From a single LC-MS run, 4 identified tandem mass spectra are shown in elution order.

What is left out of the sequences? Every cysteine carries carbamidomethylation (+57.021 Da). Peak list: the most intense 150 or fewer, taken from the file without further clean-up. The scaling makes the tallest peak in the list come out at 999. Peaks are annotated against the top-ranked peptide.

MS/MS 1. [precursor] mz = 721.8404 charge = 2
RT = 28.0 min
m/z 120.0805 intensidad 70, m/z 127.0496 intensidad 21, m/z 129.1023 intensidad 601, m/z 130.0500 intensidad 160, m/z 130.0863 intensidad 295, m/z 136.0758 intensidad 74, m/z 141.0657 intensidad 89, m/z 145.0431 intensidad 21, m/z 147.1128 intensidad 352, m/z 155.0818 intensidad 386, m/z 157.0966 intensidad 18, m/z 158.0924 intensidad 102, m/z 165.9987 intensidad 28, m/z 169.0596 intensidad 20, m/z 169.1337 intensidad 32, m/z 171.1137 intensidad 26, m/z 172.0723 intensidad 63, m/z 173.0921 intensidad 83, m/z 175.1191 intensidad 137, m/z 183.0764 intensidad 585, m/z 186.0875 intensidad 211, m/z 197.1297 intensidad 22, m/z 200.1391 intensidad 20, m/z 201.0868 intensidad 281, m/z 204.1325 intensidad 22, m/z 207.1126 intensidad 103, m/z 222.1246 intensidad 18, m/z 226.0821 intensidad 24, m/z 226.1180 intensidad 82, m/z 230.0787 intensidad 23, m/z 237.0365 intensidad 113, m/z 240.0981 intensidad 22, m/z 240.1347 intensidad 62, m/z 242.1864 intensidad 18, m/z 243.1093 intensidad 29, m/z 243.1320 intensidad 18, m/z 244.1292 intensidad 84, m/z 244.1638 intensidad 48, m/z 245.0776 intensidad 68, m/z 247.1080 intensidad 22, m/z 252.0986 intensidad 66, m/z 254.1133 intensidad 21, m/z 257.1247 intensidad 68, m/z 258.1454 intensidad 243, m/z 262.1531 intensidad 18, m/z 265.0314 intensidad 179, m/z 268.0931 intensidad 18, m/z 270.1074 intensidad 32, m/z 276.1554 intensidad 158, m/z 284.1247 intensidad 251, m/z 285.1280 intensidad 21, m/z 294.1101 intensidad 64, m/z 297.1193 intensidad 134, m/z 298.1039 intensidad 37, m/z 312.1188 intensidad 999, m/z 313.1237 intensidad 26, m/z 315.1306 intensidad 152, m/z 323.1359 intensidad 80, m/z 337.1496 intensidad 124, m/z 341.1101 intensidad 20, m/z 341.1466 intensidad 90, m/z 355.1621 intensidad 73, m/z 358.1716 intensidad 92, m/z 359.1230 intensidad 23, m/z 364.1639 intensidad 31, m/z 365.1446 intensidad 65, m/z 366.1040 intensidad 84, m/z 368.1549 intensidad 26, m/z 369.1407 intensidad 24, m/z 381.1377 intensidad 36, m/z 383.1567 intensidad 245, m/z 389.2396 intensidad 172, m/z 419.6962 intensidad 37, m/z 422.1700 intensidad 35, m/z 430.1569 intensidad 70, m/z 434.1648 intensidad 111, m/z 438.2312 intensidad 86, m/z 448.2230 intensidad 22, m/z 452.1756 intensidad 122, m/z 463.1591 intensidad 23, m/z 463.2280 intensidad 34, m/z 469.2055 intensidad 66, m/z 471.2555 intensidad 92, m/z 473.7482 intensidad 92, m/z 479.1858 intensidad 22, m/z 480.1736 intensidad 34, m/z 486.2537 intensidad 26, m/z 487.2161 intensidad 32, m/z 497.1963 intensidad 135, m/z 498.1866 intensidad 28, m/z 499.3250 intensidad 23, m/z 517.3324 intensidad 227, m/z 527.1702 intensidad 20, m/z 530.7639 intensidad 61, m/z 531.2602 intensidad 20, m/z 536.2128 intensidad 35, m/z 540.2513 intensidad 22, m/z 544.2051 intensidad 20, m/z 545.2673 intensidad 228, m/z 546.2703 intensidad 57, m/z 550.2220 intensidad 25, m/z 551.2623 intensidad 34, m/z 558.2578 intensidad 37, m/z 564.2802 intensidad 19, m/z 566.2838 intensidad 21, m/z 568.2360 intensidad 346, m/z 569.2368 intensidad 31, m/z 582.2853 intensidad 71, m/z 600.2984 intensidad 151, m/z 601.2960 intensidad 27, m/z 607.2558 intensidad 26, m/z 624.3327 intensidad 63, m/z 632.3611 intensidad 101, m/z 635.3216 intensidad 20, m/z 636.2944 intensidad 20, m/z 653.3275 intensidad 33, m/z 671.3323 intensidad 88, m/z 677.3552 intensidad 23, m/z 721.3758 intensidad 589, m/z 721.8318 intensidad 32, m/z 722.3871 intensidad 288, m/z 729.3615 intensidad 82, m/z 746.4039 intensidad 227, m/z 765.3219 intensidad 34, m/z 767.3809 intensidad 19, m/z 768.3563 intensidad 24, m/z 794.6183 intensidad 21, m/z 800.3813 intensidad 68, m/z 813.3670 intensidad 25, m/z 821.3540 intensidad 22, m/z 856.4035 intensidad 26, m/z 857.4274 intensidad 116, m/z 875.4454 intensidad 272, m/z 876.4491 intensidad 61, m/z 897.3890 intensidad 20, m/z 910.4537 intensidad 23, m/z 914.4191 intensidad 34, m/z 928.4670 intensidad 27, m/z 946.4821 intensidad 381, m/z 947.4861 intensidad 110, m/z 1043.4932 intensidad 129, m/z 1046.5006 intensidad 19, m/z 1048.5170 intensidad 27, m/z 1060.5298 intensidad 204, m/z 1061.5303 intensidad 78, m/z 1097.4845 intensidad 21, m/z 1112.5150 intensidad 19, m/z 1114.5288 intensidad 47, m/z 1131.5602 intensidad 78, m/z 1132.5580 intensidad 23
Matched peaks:
- 147.1128: y(1) +K
- 276.1554: y(2) +E
- 389.2396: y(3) +L
- 517.3324: y(4) +K
- 632.3611: y(5) +D
- 746.4039: y(6) +N
- 875.4454: y(7) +E
- 438.2312: y(7)²⁺
- 946.4821: y(8) +A
- 473.7482: y(8)²⁺
- 1060.5298: y(9) +N
- 530.7639: y(9)²⁺
- 1131.5602: y(10) +A
- 566.2838: y(10)²⁺
- 201.0868: b(2) +EA
- 312.1188: b(3) +E(-h2o)
- 383.1567: b(4) +A
- 497.1963: b(5) +N
- 568.2360: b(6) +A
- 129.1023: y(1)-H2O
- 130.0863: y(1)-NH3
- 258.1454: y(2)-H2O
- 499.3250: y(4)-H2O
- 928.4670: y(8)-H2O
- 1043.4932: y(9)-NH3
- 1114.5288: y(10)-NH3
- 183.0764: b(2)-H2O
- 294.1101: b(3)-H2O
- 365.1446: b(4)-H2O
- 479.1858: b(5)-H2O
- 480.1736: b(5)-NH3
- 550.2220: b(6)-H2O
- 173.0921: a(2)
- 284.1247: a(3)
- 355.1621: a(4)
- 469.2055: a(5)
- 158.0924: int. AN-CO
- 186.0875: int. AN
- 230.0787: int. ND
- 242.1864: int. KL
- 243.1320: int. LE
- 244.1292: int. DK
- 254.1133: int. AE(-h2o)A
- 257.1247: int. ANA
- 297.1193: int. E(-h2o)AN
- 315.1306: int. NAE
- 358.1716: int. NDK
- 368.1549: int. AE(-h2o)AN
- 430.1569: int. AEND
- 471.2555: int. NDKL
- 486.2537: int. DKLE
- 487.2161: int. ENDK
- 285.1280: a(3)+i
- 313.1237: b(3)+i
- 569.2368: b(6)+i
- 876.4491: y(7)+i
- 947.4861: y(8)+i
- 1061.5303: y(9)+i
- 1132.5580: y(10)+i
What it could be:
* EAE(-h2o)ANAENDKLEK: 85%
Monoisotopic mass: 1441.6685 Da
Source protein: Chaperone protein DnaK (dnaK, Q73Q16)
Residues: 512-524

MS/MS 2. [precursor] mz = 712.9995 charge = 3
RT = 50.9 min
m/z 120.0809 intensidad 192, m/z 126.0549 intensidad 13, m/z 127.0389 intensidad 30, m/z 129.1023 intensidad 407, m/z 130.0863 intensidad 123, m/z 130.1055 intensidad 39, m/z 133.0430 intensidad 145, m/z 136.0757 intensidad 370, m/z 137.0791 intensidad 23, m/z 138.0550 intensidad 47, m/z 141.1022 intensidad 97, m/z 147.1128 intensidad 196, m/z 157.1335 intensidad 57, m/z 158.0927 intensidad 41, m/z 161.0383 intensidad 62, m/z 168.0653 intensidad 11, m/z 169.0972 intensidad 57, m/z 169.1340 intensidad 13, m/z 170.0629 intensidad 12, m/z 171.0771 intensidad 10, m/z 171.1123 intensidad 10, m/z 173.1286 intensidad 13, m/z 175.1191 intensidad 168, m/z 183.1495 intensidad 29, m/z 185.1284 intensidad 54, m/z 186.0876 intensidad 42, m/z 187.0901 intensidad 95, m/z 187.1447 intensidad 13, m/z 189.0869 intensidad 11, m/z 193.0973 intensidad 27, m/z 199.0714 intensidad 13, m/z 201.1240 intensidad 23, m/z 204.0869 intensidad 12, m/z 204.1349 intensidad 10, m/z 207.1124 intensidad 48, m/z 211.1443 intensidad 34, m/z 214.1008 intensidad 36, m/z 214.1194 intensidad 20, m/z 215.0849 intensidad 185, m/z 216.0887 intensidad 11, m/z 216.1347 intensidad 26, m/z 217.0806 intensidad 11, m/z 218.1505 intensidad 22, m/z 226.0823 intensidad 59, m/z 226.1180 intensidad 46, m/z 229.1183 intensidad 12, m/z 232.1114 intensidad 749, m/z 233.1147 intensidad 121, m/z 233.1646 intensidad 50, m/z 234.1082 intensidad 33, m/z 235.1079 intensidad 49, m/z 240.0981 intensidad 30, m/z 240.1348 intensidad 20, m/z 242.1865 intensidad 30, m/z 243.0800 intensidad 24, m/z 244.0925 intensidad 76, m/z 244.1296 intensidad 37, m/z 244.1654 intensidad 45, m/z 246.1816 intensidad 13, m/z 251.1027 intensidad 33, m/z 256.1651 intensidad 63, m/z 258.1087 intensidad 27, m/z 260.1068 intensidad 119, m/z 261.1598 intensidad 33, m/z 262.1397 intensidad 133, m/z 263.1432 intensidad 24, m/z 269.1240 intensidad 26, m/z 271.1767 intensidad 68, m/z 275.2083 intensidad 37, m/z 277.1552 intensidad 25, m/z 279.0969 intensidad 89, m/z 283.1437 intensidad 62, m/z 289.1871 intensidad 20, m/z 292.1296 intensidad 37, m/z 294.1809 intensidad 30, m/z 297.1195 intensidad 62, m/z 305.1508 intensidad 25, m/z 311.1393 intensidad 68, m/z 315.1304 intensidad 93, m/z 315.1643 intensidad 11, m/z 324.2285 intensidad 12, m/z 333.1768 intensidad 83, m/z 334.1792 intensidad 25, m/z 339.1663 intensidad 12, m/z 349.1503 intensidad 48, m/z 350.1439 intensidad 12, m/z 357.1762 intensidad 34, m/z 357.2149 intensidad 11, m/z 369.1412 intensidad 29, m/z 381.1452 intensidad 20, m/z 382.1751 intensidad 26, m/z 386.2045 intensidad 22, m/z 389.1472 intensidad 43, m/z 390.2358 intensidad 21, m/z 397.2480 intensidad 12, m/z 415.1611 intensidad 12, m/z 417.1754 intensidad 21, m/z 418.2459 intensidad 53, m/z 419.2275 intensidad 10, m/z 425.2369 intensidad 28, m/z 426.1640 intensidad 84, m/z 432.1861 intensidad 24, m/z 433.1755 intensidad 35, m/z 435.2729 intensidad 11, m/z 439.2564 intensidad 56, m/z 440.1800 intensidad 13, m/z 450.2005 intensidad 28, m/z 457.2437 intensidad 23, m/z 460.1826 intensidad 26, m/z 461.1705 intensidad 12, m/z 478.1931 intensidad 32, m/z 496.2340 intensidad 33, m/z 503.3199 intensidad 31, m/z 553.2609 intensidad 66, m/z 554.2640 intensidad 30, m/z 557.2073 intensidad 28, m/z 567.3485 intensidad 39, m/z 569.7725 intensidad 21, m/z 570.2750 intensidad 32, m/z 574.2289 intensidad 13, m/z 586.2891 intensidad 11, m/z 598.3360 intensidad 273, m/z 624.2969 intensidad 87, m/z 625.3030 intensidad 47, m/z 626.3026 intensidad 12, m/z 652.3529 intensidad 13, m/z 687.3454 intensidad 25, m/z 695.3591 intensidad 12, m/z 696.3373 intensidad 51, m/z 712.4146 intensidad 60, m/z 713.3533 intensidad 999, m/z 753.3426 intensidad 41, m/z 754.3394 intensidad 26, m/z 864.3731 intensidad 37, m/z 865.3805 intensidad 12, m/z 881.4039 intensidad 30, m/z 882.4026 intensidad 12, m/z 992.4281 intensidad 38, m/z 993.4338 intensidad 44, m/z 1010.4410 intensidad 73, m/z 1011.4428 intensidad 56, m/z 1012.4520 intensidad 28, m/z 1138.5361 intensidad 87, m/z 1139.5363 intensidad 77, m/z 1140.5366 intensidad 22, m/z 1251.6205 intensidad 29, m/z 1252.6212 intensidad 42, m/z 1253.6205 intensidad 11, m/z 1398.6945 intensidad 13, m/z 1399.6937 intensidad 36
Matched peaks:
- 147.1128: y(1) +K
- 262.1397: y(2) +D
- 333.1768: y(3) +A
- 553.2609: y(5) +GY
- 624.2969: y(6) +A
- 753.3426: y(7) +E
- 881.4039: y(8) +Q
- 1010.4410: y(9) +E
- 1138.5361: y(10) +K
- 569.7725: y(10)²⁺
- 1251.6205: y(11) +I
- 1398.6945: y(12) +F
- 260.1068: b(2) +CV
- 389.1472: b(3) +E
- 574.2289: b(5) +NA
- 129.1023: y(1)-H2O
- 130.0863: y(1)-NH3
- 244.1296: y(2)-H2O
- 315.1643: y(3)-H2O
- 864.3731: y(8)-NH3
- 992.4281: y(9)-H2O
- 557.2073: b(5)-NH3
- 133.0430: a(1)
- 232.1114: a(2)
- 158.0927: int. NA-CO
- 186.0876: int. NA
- 201.1240: int. VE-CO
- 207.1124: int. AY-CO
- 226.0823: int. EN-H2O
- 229.1183: int. VE
- 233.1646: int. FI-CO
- 235.1079: int. AY
- 240.0981: int. EQ-H2O
- 242.1865: int. IK
- 244.0925: int. EN
- 258.1087: int. EQ
- 261.1598: int. FI
- 283.1437: int. YF-CO
- 292.1296: int. AGY
- 297.1195: int. ENA-H2O
- 311.1393: int. YF
- 315.1304: int. ENA
- 349.1503: int. NAY
- 382.1751: int. AYF
- 386.2045: int. KEQ
- 478.1931: int. ENAY
- 120.0809: immonium F
- 136.0757: immonium Y
- 130.1055: y(1)-H2O+i
- 137.0791: immonium Y+i
- 233.1147: a(2)+i
- 263.1432: y(2)+i
- 334.1792: y(3)+i
- 554.2640: y(5)+i
- 570.2750: y(10)²⁺+i
- 625.3030: y(6)+i
- 626.3026: y(6)+2i
- 754.3394: y(7)+i
- 865.3805: y(8)-NH3+i
- 882.4026: y(8)+i
- 993.4338: y(9)-H2O+i
- 1011.4428: y(9)+i
- 1012.4520: y(9)+2i
- 1139.5363: y(10)+i
- 1140.5366: y(10)+2i
- 1252.6212: y(11)+i
- 1253.6205: y(11)+2i
- 1399.6937: y(12)+i
What it could be:
* CVENAYFIKEQEAGYADK as its M+2 isotope: 99%
Monoisotopic mass: 2133.9677 Da
Source protein: Tyrosine phenol-lyase (tpl, Q73NN4)
Residues: 221-238

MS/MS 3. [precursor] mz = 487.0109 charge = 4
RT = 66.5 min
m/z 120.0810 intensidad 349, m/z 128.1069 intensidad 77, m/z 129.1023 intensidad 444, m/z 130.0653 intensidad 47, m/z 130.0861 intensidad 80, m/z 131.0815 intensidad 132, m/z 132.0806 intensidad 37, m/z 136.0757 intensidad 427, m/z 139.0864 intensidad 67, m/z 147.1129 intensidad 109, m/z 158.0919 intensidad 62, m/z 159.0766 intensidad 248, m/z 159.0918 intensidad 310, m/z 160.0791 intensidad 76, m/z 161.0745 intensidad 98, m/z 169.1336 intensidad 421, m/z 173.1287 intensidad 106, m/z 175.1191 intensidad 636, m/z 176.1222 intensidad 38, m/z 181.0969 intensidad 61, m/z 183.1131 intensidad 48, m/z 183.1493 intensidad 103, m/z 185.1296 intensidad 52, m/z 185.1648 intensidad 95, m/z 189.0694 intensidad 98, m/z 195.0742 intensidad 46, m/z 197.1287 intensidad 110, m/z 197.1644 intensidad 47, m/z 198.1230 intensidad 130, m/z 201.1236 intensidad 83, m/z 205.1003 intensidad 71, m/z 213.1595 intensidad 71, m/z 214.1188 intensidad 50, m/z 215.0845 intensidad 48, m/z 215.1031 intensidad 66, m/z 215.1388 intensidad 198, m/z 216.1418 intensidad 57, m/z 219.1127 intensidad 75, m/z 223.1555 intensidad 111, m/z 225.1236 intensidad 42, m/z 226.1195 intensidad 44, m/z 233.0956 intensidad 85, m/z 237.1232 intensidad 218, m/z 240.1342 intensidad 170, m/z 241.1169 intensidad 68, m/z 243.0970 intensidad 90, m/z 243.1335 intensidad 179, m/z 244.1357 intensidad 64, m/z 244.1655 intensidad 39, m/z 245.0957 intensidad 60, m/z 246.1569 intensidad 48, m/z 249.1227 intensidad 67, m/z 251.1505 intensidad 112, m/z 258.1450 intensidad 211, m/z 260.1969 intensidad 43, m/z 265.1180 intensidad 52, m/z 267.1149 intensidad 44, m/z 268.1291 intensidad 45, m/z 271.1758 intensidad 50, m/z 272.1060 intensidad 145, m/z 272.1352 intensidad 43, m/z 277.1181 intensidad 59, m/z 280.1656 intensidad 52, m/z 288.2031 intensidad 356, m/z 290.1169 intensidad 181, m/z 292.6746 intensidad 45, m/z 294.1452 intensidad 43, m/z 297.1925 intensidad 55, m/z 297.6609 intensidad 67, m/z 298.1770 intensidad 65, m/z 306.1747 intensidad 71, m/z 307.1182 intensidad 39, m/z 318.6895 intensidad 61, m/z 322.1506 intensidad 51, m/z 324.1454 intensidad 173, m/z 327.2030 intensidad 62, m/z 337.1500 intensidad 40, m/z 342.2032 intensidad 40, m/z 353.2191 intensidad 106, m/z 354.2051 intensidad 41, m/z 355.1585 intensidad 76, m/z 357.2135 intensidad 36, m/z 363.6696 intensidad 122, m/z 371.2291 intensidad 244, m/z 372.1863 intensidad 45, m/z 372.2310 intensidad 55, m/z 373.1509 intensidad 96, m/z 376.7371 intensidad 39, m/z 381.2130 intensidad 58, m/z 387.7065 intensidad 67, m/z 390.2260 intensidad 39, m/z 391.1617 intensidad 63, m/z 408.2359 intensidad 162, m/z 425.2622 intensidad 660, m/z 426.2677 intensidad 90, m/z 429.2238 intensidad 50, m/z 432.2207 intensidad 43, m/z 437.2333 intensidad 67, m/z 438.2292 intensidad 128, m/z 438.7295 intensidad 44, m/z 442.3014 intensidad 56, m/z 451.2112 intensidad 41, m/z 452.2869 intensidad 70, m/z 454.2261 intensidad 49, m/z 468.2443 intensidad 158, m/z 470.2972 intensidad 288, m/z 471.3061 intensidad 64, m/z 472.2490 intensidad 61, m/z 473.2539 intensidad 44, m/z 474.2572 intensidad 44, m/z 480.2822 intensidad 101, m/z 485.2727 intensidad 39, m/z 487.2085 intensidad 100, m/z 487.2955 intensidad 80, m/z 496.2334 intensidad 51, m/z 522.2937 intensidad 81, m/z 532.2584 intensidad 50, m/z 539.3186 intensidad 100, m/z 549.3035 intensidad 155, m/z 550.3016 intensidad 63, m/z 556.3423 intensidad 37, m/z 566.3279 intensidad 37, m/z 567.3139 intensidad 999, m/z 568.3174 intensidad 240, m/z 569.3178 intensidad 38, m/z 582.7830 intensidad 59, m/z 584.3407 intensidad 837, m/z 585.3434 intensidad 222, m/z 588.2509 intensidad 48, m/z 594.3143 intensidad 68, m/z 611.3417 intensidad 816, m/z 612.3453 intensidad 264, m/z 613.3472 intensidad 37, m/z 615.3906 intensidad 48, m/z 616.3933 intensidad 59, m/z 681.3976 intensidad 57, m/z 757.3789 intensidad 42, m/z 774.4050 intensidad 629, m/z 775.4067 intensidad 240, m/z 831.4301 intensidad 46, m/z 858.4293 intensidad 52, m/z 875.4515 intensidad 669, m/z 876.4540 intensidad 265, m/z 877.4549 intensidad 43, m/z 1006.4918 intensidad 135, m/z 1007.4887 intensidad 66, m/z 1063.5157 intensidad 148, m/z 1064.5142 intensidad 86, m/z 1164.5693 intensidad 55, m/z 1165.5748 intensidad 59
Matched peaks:
- 175.1191: y(1) +R
- 288.2031: y(2) +I
- 425.2622: y(3) +H
- 611.3417: y(4) +W
- 306.1747: y(4)²⁺
- 774.4050: y(5) +Y
- 387.7065: y(5)²⁺
- 875.4515: y(6) +T
- 438.2292: y(6)²⁺
- 1006.4918: y(7) +M
- 1063.5157: y(8) +G
- 532.2584: y(8)²⁺
- 1164.5693: y(9) +T
- 582.7830: y(9)²⁺
- 258.1450: b(2) +KE
- 371.2291: b(3) +L
- 470.2972: b(4) +V
- 584.3407: b(5) +N
- 292.6746: b(5)²⁺
- 681.3976: b(6) +P
- 158.0919: y(1)-NH3
- 271.1758: y(2)-NH3
- 408.2359: y(3)-NH3
- 594.3143: y(4)-NH3
- 297.6609: y(4)-NH3²⁺
- 757.3789: y(5)-NH3
- 858.4293: y(6)-NH3
- 429.2238: y(6)-H2O²⁺
- 240.1342: b(2)-H2O
- 241.1169: b(2)-NH3
- 353.2191: b(3)-H2O
- 354.2051: b(3)-NH3
- 452.2869: b(4)-H2O
- 566.3279: b(5)-H2O
- 567.3139: b(5)-NH3
- 442.3014: a(4)
- 556.3423: a(5)
- 131.0815: int. TG-CO
- 159.0766: int. TG
- 161.0745: int. GM-CO
- 169.1336: int. PV-CO
- 173.1287: int. VT-CO
- 183.1131: int. VT-H2O
- 185.1648: int. LV-CO
- 189.0694: int. GM
- 197.1287: int. PV
- 201.1236: int. VT
- 205.1003: int. MT-CO
- 213.1595: int. LV
- 214.1188: int. VN
- 215.0845: int. MT-H2O
- 215.1388: int. EL-CO
- 223.1555: int. HI-CO
- 225.1236: int. EL-H2O
- 233.0956: int. MT
- 237.1232: int. TY-CO
- 243.1335: int. EL
- 251.1505: int. HI
- 265.1180: int. TY
- 272.1060: int. TGM-H2O
- 280.1656: int. PVT-H2O
- 290.1169: int. TGM
- 298.1770: int. PVT
- 324.1454: int. WH
- 327.2030: int. LVN
- 342.2032: int. ELV
- 391.1617: int. TGMT
- 437.2333: int. WHI
- 487.2085: int. YWH
- 136.0757: immonium Y
- 159.0918: immonium W
- 160.0791: int. TG+i
- 176.1222: y(1)+i
- 216.1418: int. EL-CO+i
- 244.1357: int. EL+i
- 372.2310: b(3)+i
- 426.2677: y(3)+i
- 438.7295: y(6)²⁺+i
- 568.3174: b(5)-NH3+i
- 569.3178: b(5)-NH3+2i
- 585.3434: b(5)+i
- 612.3453: y(4)+i
- 613.3472: y(4)+2i
- 775.4067: y(5)+i
- 876.4540: y(6)+i
- 877.4549: y(6)+2i
- 1007.4887: y(7)+i
- 1064.5142: y(8)+i
- 1165.5748: y(9)+i
What it could be:
* KELVNPVTGMTYWHIR as its M+1 isotope: 99%
Monoisotopic mass: 1943.0087 Da
Source protein: Uncharacterized protein (TDE_1483, Q73MM5)
Residues: 11-26

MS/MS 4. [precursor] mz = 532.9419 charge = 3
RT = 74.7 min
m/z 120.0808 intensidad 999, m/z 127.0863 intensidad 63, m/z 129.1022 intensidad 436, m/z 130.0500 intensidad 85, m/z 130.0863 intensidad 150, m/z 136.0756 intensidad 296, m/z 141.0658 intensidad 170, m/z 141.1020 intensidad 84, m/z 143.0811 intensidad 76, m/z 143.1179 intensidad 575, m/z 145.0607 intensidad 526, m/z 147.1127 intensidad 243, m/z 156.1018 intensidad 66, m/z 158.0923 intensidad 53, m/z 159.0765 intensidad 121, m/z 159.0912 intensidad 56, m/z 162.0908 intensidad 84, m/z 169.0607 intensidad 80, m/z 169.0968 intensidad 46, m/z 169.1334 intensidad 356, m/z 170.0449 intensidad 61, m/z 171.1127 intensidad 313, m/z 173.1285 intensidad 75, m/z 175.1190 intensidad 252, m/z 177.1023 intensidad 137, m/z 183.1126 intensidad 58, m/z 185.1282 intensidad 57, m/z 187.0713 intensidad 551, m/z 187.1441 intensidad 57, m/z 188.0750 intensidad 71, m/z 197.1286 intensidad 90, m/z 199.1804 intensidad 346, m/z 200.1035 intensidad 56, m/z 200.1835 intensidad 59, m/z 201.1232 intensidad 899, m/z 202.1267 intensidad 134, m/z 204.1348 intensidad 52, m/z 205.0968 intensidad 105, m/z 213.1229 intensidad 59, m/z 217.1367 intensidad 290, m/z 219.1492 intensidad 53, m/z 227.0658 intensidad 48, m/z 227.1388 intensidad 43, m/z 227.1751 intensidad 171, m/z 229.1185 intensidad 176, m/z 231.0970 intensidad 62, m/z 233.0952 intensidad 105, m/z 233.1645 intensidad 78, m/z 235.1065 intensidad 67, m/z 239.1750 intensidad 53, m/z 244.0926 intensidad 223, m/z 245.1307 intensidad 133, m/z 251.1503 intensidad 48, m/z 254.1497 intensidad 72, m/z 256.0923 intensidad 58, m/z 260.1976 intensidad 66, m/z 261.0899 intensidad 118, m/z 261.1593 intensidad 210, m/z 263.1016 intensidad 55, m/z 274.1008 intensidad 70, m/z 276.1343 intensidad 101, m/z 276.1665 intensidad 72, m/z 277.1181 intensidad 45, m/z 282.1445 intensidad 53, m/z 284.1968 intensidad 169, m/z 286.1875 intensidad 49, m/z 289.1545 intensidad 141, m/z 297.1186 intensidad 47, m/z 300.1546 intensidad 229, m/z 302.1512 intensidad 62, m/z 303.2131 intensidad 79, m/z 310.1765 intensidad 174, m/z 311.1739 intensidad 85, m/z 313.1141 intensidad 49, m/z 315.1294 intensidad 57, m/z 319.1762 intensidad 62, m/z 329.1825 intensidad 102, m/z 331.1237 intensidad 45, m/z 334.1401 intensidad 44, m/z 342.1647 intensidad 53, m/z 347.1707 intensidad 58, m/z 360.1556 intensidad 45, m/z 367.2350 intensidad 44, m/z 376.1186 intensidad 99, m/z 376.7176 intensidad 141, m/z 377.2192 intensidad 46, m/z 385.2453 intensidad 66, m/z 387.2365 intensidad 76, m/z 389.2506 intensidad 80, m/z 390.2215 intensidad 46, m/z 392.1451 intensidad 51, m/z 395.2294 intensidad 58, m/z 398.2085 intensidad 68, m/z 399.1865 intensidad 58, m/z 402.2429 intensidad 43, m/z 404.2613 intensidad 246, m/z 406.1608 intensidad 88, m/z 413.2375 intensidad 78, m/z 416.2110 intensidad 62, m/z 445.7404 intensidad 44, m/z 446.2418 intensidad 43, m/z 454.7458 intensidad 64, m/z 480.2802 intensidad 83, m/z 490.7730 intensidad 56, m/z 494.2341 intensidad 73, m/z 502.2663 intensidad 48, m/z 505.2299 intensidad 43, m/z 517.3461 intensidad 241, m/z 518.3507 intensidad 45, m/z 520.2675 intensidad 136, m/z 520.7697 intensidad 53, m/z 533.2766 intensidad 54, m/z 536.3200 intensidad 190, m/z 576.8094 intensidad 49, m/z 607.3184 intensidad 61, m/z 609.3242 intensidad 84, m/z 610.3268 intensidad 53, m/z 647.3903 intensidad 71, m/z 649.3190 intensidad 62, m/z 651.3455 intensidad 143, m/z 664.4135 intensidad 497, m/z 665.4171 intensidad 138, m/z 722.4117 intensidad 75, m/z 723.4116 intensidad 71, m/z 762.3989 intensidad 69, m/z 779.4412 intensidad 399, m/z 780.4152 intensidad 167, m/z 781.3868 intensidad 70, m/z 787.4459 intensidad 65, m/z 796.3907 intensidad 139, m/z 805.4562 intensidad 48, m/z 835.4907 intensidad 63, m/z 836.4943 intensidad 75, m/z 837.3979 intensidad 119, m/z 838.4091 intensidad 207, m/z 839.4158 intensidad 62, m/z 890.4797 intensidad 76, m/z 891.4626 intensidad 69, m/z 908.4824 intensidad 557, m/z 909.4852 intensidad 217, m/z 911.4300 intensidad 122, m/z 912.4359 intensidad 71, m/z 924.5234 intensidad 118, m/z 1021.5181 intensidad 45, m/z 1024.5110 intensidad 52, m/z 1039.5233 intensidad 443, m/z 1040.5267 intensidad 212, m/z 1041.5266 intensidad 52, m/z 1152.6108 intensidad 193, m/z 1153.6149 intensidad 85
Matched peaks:
- 147.1127: y(1) +K
- 303.2131: y(2) +R
- 404.2613: y(3) +T
- 517.3461: y(4) +L
- 664.4135: y(5) +F
- 779.4412: y(6) +D
- 390.2215: y(6)²⁺
- 908.4824: y(7) +E
- 454.7458: y(7)²⁺
- 1039.5233: y(8) +M
- 520.2675: y(8)²⁺
- 1152.6108: y(9) +L
- 576.8094: y(9)²⁺
- 145.0607: b(2) +SG
- 274.1008: b(3) +E
- 331.1237: b(4) +G
- 129.1022: y(1)-H2O
- 130.0863: y(1)-NH3
- 286.1875: y(2)-NH3
- 387.2365: y(3)-NH3
- 647.3903: y(5)-NH3
- 890.4797: y(7)-H2O
- 891.4626: y(7)-NH3
- 445.7404: y(7)-H2O²⁺
- 1021.5181: y(8)-H2O
- 256.0923: b(3)-H2O
- 313.1141: b(4)-H2O
- 244.0926: int. GEG
- 282.1445: int. EGL-H2O
- 284.1968: int. GLL
- 300.1546: int. EGL
- 376.1186: int. MED
- 392.1451: int. EDF
- 413.2375: int. EGLL
- 505.2299: int. EDFL
- 120.0808: immonium F
- 446.2418: y(7)-H2O²⁺+i
- 518.3507: y(4)+i
- 520.7697: y(8)²⁺+i
- 665.4171: y(5)+i
- 909.4852: y(7)+i
- 1040.5267: y(8)+i
- 1041.5266: y(8)+2i
- 1153.6149: y(9)+i
What it could be:
* SGEGLLMEDFLTRK as its M+1 isotope: 99%
Monoisotopic mass: 1594.8025 Da
Source protein: NeuB family protein (TDE_0960, Q73P39)
Residues: 366-379

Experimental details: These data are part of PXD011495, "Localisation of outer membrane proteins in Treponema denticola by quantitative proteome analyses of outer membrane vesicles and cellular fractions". The sample was prepared from Treponema denticola ATCC 35405. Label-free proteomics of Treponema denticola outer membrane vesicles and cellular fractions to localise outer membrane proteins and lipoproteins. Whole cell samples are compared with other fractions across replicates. Recorded for this sample: strain: ATCC 35405. Proteins were subjected to digestion with trypsin. Instrument: Q Exactive.